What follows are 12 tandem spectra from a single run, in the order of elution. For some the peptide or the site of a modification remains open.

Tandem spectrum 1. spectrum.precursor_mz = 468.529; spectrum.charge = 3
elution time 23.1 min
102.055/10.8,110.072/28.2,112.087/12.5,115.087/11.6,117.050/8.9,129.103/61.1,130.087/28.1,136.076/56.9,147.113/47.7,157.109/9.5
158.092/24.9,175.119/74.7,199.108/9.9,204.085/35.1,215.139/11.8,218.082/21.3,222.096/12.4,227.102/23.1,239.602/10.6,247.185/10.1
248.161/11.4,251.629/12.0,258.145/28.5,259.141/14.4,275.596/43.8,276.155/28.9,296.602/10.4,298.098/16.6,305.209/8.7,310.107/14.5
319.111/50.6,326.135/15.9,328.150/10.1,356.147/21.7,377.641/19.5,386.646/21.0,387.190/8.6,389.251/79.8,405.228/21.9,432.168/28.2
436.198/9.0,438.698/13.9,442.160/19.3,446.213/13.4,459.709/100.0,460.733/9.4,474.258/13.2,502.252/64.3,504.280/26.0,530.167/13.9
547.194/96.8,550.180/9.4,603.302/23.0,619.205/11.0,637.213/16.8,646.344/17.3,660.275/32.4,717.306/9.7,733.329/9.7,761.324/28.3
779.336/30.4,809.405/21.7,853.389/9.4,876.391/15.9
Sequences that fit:
  HC[+57.0215]HDSYTPEEK picked at isotope +1	0.99
Chemical formula: C58H83N17O22S
Calculated mass: 1401.5619 Da
Peak labels: {"immonium E": 102.055, "immonium H": 110.072, "y1-H2O": 129.103, "y1-NH3": 130.087, "immonium Y": 136.076, "y1": 147.113, "b3^2": 218.082, "y4^2": 251.629, "y2-H2O": 258.145, "b4^2": 275.596, "y2": 276.155, "b2": 298.098, "b5-H2O^2": 310.107, "b5^2": 319.111, "int(TPE)": 328.150, "int(PEE)": 356.147, "y3-H2O": 387.190, "b7-H2O^2": 442.160, "y4": 502.252, "b4": 550.180, "y5": 603.302, "b5-H2O": 619.205, "b5": 637.213, "y7": 853.389}

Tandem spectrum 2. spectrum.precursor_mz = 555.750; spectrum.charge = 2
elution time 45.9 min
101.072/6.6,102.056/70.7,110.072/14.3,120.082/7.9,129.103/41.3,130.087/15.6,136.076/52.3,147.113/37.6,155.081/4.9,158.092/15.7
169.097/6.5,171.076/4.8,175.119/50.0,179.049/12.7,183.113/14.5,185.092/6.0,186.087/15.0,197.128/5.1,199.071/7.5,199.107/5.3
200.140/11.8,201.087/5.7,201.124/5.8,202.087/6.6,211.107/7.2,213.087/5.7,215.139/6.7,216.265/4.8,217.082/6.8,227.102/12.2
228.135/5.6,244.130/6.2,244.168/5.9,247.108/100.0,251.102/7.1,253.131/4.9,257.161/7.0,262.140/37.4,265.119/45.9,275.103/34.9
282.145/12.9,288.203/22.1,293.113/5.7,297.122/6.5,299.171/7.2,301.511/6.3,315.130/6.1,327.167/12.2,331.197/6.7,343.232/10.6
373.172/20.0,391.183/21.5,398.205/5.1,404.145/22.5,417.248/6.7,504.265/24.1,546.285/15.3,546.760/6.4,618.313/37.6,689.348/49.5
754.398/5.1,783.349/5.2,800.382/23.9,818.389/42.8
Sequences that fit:
  EYEANLEDK	0.99
Chemical formula: C47H71N11O20
Calculated mass: 1109.4877 Da
Peak labels: {"a1": 102.056, "y1-H2O": 129.103, "y1-NH3": 130.087, "immonium Y": 136.076, "y1": 147.113, "int(AN-CO)": 158.092, "int(AN)": 186.087, "int(NL-CO)": 200.140, "int(EA)": 201.087, "int(NL)": 228.135, "y2-H2O": 244.130, "y2": 262.140, "a2": 265.119, "b2-H2O": 275.103, "b2": 293.113, "int(EAN-H2O)": 297.122, "int(ANL)": 299.171, "int(EAN)": 315.130, "y3-H2O": 373.172, "y3": 391.183, "b3-H2O": 404.145, "y4": 504.265, "y5": 618.313, "y6": 689.348, "y7-H2O": 800.382, "y7": 818.389}

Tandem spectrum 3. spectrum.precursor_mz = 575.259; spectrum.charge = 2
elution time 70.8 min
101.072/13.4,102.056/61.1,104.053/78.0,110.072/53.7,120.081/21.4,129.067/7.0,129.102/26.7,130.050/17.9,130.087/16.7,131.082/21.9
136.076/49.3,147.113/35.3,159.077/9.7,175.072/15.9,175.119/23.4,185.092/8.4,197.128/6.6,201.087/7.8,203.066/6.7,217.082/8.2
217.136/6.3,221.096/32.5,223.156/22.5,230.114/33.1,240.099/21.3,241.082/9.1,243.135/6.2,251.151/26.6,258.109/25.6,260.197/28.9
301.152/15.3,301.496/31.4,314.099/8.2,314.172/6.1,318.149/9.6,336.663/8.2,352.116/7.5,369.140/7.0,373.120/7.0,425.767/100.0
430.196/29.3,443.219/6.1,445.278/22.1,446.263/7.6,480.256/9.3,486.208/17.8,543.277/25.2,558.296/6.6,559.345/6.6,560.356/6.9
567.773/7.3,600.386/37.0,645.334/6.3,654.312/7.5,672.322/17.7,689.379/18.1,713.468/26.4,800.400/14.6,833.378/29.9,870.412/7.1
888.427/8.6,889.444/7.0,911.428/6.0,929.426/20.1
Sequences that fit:
  TQAEIEQEMA	0.99
Chemical formula: C46H76N12O20S
Calculated mass: 1148.5020 Da
Peak labels: {"immonium Q": 101.072, "immonium E": 102.056, "immonium M": 104.053, "y2": 221.096, "b2": 230.114, "b3": 301.152, "int(AEI)": 314.172, "b4": 430.196, "b5": 543.277, "b6-H2O": 654.312, "b6": 672.322, "b8-H2O": 911.428, "b8": 929.426}

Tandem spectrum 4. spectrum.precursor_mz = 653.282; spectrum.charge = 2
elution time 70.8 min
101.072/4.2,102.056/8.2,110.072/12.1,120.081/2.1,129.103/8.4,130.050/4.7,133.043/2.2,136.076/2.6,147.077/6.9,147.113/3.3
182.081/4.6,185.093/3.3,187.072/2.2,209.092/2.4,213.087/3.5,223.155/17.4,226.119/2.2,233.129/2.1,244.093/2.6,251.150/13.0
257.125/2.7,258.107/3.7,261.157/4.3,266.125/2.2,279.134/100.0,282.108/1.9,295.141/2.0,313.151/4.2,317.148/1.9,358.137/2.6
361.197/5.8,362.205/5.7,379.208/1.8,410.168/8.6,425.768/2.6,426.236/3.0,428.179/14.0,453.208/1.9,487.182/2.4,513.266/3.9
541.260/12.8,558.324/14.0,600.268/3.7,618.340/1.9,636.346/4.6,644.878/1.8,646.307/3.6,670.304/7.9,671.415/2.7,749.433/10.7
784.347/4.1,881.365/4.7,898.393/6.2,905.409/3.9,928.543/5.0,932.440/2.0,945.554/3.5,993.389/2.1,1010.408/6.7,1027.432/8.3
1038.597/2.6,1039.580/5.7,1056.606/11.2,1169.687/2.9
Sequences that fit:
  DPSQIENNEPY	0.99
Chemical formula: C55H80N14O23
Calculated mass: 1304.5521 Da
Peak labels: {"immonium Q": 101.072, "immonium E": 102.056, "immonium Y": 136.076, "y1": 182.081, "a2": 185.093, "b2": 213.087, "int(EN)": 244.093, "y2": 279.134, "b3-H2O": 282.108, "int(PSQ-H2O)": 295.141, "int(PSQ)": 313.151, "int(ENN)": 358.137, "b4-H2O": 410.168, "int(PSQI)": 426.236, "b4": 428.179, "int(ENNE)": 487.182, "a5": 513.266, "b5": 541.260, "b6": 670.304, "b7": 784.347, "b8-NH3": 881.365, "b8": 898.393, "b9-NH3": 1010.408, "b9": 1027.432}

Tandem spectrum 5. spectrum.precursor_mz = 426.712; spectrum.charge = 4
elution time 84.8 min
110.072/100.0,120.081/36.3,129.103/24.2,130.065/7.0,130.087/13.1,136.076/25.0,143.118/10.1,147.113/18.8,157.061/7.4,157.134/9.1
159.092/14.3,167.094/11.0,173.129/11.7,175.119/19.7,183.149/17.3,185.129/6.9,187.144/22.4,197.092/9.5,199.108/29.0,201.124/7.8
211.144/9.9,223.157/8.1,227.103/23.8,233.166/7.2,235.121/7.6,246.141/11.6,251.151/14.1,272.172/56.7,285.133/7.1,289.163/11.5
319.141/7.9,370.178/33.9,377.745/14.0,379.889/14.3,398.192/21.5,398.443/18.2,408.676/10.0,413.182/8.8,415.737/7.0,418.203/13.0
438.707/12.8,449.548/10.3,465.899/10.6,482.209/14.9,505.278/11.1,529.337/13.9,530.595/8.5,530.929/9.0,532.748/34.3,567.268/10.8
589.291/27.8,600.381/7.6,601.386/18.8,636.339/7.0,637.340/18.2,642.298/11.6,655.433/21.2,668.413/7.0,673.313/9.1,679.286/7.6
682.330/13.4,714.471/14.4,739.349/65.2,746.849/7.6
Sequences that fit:
  LPEWLSTHPSHENR picked at isotope +1	0.99
Chemical formula: C75H111N23O23
Calculated mass: 1701.8223 Da
Peak labels: {"immonium H": 110.072, "immonium W": 159.092, "y1": 175.119, "a2": 183.149, "b2": 211.144, "y2": 289.163, "y6^2": 370.178, "y13^4": 398.192, "y13^4 isotope": 398.443, "int(PEW)": 413.182, "y3": 418.203, "y7^2": 438.707, "y13^3": 530.595, "y13^3 isotope": 530.929, "y9^2": 532.748, "y10^2": 589.291, "y5": 642.298, "y11^2": 682.330, "y6": 739.349, "y12^2": 746.849}

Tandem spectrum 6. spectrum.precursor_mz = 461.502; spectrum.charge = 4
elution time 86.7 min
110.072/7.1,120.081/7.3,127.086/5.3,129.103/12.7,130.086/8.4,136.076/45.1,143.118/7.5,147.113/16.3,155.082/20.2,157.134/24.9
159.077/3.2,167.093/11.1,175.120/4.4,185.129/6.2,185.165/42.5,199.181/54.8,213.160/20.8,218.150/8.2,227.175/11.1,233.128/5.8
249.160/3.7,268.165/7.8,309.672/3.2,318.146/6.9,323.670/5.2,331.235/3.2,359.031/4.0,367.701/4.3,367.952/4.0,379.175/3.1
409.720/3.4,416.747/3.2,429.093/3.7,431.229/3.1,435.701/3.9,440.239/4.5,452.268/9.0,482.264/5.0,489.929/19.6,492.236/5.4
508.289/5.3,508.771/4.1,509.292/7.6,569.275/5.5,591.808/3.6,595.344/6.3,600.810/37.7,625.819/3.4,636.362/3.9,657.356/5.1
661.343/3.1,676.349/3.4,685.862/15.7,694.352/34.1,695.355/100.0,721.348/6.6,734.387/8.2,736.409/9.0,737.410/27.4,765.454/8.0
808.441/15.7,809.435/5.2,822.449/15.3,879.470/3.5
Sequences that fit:
  VIYPGLPSHPQH[+57.0215]ELAK	0.45
  VIYPGLPSH[+57.0215]PQHELAK	0.15
  VIYPGLPSHPQHE[+57.0215]LAK	0.10
  none of these	0.30
These differ only in where the modification sits.
Peak labels for the leading candidate: {"immonium H": 110.072, "y1-H2O": 129.103, "y1-NH3": 130.086, "immonium Y": 136.076, "y1": 147.113, "a2": 185.165, "b2": 213.160, "y2": 218.150, "int(PGL)": 268.165, "int(YPG)": 318.146, "y3": 331.235, "y13^4": 367.701, "y13^4 isotope": 367.952, "y7-H2O^2": 431.229, "y7^2": 440.239, "y13^3": 489.929, "y8^2": 508.771, "y10-H2O^2": 591.808, "y10^2": 600.810, "y11^2": 657.356, "y12^2": 685.862, "y13^2": 734.387, "y7": 879.470}

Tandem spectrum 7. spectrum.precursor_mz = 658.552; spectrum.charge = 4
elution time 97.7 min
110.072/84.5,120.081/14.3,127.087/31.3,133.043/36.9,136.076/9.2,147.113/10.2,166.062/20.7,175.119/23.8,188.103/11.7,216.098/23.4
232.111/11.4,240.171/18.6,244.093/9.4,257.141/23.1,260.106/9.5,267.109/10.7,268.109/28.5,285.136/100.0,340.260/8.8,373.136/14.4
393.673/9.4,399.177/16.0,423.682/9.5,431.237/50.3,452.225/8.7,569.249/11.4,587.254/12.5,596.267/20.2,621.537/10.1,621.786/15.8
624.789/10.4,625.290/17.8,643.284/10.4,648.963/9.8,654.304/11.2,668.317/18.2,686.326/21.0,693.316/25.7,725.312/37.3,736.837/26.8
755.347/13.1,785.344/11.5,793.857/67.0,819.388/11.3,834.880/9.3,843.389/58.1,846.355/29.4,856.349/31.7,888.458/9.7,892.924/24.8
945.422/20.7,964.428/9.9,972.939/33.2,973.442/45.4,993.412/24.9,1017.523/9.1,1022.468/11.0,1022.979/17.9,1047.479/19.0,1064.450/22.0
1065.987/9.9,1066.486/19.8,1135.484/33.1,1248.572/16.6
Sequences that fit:
  FHNTSVC[+57.0215]VVNSHLAAHMEEYER picked at isotope +1	0.99
Chemical formula: C112H168N34O36S2
Calculated mass: 2629.1802 Da
Peak labels: {"immonium H": 110.072, "immonium F": 120.081, "immonium C(cam)": 133.043, "immonium Y": 136.076, "y1": 175.119, "int(NT-CO)": 188.103, "int(NT)": 216.098, "int(VC[+57.0215]-CO)": 232.111, "a2": 257.141, "int(VC[+57.0215])": 260.106, "b2": 285.136, "b3": 399.177, "b7^2": 423.682, "int(NSHL)": 452.225, "b5-H2O": 569.249, "b5": 587.254, "y4": 596.267, "y21^4": 621.537, "y21^4 isotope": 621.786, "y10^2": 624.789, "y10^2 isotope": 625.290, "y16^3": 648.963, "b6-H2O": 668.317, "b6": 686.326, "y11^2": 693.316, "y5": 725.312, "y12^2": 736.837, "y13-NH3^2": 785.344, "y13^2": 793.857, "b15^2": 819.388, "y14-NH3^2": 834.880, "y14^2": 843.389, "b7": 846.355, "y6": 856.349, "y15^2": 892.924, "b8": 945.422, "y16-NH3^2": 964.428, "y16^2": 972.939, "y16^2 isotope": 973.442, "y7": 993.412, "y17^2": 1022.468, "y8": 1064.450, "y18^2": 1065.987, "y18^2 isotope": 1066.486, "y9": 1135.484, "y10": 1248.572}

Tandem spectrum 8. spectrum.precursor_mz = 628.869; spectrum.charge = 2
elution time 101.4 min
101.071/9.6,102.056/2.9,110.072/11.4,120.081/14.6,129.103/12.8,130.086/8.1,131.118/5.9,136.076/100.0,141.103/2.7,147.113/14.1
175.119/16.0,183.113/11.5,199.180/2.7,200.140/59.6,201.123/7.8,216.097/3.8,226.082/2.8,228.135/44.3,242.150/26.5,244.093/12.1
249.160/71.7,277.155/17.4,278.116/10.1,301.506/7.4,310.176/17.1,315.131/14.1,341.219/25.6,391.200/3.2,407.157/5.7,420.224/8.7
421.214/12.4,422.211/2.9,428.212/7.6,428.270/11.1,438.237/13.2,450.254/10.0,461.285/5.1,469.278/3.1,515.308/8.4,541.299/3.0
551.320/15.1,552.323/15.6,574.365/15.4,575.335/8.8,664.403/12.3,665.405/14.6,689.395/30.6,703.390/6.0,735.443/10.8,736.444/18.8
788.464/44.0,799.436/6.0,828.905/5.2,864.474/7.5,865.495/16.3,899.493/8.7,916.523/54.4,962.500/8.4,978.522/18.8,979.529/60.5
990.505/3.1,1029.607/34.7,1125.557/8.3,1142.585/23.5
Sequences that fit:
  NLLQVDLTK[+57.0215]R	0.75
  none of these	0.25
Peak labels: {"immonium Q": 101.071, "y1": 175.119, "a2": 200.140, "b2": 228.135, "b3": 341.219, "y7-NH3^2": 450.254, "y3": 461.285, "b4": 469.278, "y8^2": 515.308, "b5-NH3": 551.320, "y4": 574.365, "y5": 689.395, "y6": 788.464, "y7-NH3": 899.493, "y7": 916.523, "y8": 1029.607}

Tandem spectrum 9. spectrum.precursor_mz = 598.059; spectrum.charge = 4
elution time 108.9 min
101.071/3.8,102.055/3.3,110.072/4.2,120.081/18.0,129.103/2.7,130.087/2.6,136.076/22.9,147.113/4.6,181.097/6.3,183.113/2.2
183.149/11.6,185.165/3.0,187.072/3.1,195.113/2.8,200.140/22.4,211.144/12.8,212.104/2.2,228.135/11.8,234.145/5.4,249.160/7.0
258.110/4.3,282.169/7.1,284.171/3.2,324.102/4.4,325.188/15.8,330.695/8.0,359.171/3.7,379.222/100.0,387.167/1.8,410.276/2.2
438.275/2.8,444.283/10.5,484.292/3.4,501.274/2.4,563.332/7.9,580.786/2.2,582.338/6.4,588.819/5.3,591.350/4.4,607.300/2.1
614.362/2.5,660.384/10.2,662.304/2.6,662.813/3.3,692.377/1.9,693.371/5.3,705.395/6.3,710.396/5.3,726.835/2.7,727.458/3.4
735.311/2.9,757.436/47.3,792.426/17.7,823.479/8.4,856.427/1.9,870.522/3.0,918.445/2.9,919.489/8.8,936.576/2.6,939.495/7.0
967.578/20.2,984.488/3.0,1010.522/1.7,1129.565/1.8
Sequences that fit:
  YC[+57.0215]VERPIYNQEILQGQLHK picked at isotope +1	0.98
Chemical formula: C106H166N30O31S
Calculated mass: 2387.2056 Da
Peak labels: {"immonium Q": 101.071, "immonium E": 102.055, "immonium H": 110.072, "y1-H2O": 129.103, "y1-NH3": 130.087, "immonium Y": 136.076, "y1": 147.113, "y2": 284.171, "b2": 324.102, "y5": 582.338, "y10-NH3^2": 588.819, "b10^2": 662.304, "y6-NH3": 693.371, "y6": 710.396, "b11^2": 726.835, "y13^2": 792.426, "y7": 823.479, "b7": 918.445, "y8": 936.576}

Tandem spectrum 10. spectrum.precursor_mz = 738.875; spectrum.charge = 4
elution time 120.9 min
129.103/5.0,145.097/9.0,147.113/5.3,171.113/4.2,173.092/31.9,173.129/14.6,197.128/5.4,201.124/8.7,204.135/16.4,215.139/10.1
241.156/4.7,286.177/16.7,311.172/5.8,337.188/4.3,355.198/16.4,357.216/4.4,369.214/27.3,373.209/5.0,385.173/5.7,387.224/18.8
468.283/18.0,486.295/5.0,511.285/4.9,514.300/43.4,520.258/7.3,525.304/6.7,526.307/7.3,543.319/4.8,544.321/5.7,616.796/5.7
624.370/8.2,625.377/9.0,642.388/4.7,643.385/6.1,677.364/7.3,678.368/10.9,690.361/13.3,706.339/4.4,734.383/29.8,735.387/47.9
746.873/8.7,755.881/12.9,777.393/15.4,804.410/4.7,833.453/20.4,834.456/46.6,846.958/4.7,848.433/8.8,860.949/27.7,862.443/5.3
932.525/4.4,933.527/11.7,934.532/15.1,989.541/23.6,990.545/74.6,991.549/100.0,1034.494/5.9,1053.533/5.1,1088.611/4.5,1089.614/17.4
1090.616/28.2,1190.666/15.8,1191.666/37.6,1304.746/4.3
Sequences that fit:
  TVGWDHQVLHHTVPIPTGEASGINC[+57.0215]VK	0.90
Chemical formula: C130H202N38O39S
Calculated mass: 2951.4712 Da
Peak labels: {"y1-H2O": 129.103, "y1": 147.113, "a2": 173.129, "b2": 201.124, "y4": 520.258, "y12^2": 616.796, "y19^3": 677.364, "y6": 690.361, "b12^2": 706.339, "precursor-H2O^4": 734.383, "b13-H2O^2": 746.873, "b13^2": 755.881, "y7": 777.393, "b14^2": 804.410, "y8": 848.433, "b15^2": 860.949, "y10": 1034.494}

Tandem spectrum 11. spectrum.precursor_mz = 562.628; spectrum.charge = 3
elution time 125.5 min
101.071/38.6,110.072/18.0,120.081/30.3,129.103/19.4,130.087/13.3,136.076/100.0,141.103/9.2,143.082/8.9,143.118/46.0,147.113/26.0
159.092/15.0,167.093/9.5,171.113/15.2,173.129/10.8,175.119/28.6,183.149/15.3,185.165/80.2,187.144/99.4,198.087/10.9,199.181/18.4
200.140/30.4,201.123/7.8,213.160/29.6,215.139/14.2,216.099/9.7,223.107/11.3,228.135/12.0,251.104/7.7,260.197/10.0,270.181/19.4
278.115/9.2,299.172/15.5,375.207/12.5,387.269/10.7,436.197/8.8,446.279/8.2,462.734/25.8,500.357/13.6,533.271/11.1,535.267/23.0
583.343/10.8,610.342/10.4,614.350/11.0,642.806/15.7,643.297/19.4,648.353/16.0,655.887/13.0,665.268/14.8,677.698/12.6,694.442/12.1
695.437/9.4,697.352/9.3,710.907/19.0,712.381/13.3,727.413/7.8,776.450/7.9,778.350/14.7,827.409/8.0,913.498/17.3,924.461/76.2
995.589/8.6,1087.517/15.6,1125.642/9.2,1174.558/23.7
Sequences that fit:
  VLGIQSYPDEHWIK picked at isotope +1	0.99
Chemical formula: C79H117N19O22
Calculated mass: 1683.8621 Da
Peak labels: {"immonium Q": 101.071, "immonium H": 110.072, "y1-H2O": 129.103, "y1-NH3": 130.087, "immonium Y": 136.076, "int(LG-CO)": 143.118, "y1": 147.113, "immonium W": 159.092, "int(LG)": 171.113, "a2": 185.165, "int(QS-H2O)": 198.087, "b2": 213.160, "int(QS)": 216.099, "int(SY-CO)": 223.107, "int(SY)": 251.104, "y2": 260.197, "b3": 270.181, "int(GIQ)": 299.172, "y3": 446.279, "y7^2": 462.734, "y8-H2O^2": 535.267, "y4": 583.343, "y10-H2O^2": 642.806, "y10-NH3^2": 643.297, "int(PDEHW)": 665.268, "y5": 712.381, "int(PDEHWI)": 778.350, "y6": 827.409, "y7": 924.461, "y8": 1087.517, "y9": 1174.558}

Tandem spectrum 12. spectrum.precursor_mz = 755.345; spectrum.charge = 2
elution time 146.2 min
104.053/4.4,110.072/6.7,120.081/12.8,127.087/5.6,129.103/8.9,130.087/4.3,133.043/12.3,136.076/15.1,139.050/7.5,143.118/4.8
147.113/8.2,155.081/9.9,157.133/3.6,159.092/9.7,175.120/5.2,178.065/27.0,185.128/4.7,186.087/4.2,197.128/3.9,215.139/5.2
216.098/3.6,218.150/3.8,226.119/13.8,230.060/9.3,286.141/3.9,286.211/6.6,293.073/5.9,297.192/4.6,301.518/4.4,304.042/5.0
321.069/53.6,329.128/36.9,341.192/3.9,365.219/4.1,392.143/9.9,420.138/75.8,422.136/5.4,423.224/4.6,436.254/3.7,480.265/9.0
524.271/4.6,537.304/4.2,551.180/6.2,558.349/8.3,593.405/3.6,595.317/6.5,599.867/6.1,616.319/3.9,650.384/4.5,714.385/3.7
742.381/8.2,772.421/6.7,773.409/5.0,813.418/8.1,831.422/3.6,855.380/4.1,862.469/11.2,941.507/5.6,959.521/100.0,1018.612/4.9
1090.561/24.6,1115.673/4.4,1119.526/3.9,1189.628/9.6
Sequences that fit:
  C[+57.0215]C[+57.0215]VMPPDLTAFAK	0.99
Chemical formula: C65H104N16O19S3
Calculated mass: 1508.6826 Da
Peak labels: {"immonium M": 104.053, "immonium F": 120.081, "y1-H2O": 129.103, "y1-NH3": 130.087, "a1": 133.043, "y1": 147.113, "int(LT-H2O)": 197.128, "int(LT)": 215.139, "y2": 218.150, "a2": 293.073, "b2": 321.069, "y3": 365.219, "a3": 392.143, "b3": 420.138, "y8-NH3^2": 423.224, "y4": 436.254, "y9^2": 480.265, "int(PPDLT)": 524.271, "y5": 537.304, "b4": 551.180, "y11^2": 595.317, "y6": 650.384, "y8": 862.469, "y9-H2O": 941.507, "y9": 959.521, "y10": 1090.561, "y11": 1189.628}

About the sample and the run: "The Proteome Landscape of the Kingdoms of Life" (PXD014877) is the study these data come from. Sample conditions: organism: Gallus gallus; fraction: high-pH fraction 7. Protein cleavage by trypsin. Recorded with HCD fragmentation (instrument: Q Exactive).